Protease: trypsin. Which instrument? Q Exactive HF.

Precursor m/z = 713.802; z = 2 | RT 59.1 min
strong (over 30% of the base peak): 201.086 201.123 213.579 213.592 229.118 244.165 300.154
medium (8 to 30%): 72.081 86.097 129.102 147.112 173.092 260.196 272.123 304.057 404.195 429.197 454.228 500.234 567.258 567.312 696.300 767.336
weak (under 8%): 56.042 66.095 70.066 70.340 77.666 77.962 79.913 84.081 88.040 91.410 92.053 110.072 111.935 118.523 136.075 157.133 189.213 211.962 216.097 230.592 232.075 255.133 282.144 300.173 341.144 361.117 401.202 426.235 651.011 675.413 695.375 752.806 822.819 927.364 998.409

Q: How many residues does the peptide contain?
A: Number of residues: 12.

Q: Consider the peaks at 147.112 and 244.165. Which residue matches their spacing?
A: Observed difference: 97.053. Matching residue: proline (P). Residue mass: 97.053.

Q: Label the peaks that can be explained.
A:
  70.066 immonium P
  84.081 immonium K-NH3
  86.097 immonium L/I
  88.040 a1
  129.102 y1-H2O
  136.075 immonium Y
  147.112 y1
  173.092 internal AE-CO
  201.086 internal AE
  201.123 a2
  229.118 b2
  232.075 internal AC(cam)
  244.165 y2
  272.123 internal AEA
  282.144 b3-H2O
  300.154 b3
  361.117 internal EAC(cam)
  401.202 a4
  404.195 y3
  429.197 b4
  500.234 b5
  567.258 y4
  696.300 y5
  767.336 y6
  927.364 y7
  998.409 y8

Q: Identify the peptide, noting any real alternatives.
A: DLAEAC(cam)AEYC(cam)PK
ID confidence: 99%